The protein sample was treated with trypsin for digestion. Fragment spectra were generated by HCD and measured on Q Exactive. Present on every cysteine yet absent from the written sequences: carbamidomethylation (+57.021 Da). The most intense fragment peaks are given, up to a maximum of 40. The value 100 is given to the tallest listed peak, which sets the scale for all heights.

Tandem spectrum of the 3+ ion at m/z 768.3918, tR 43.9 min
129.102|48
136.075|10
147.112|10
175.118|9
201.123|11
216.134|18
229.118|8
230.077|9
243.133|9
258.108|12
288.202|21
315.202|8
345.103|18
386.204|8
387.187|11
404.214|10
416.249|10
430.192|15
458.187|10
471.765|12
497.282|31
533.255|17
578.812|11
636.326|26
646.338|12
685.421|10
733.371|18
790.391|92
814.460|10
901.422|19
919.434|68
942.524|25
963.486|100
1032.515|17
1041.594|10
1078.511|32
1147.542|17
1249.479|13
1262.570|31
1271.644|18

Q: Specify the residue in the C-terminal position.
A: K (lysine).

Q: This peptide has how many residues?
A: 20 residues in total.

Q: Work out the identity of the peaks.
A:
  790.391 y(7)+
  919.434 y(8)+
  129.102 y(1)-H2O+
  1262.570 y(11)+
  636.326 b(11)++
  942.524 b(8)+
  901.422 y(8)-H2O+
  733.371 y(6)+
  1271.644 b(11)+
  216.134 b(2)+
  533.255 y(4)+
  1032.515 y(9)+
  1147.542 y(10)+
  646.338 y(5)+
  471.765 b(8)++
  258.108 internal Q(deam)Q
  201.123 internal SL
  578.812 b(10)++
  387.187 y(3)-NH3+
  404.214 y(3)+
  458.187 internal QVDD
  814.460 b(7)+
  147.112 y(1)+
  685.421 b(6)+
  1041.594 b(9)+
  243.133 internal LE
  386.204 y(3)-H2O+
  315.202 b(3)+
  229.118 internal DL

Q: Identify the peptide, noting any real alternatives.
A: SKVKLEQ(deam)QVDDLEGSLEQEK, 90%; or SKVKLEQQ(deam)VDDLEGSLEQEK, 10%

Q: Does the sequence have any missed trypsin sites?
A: Missed after K2 and K4; count 2.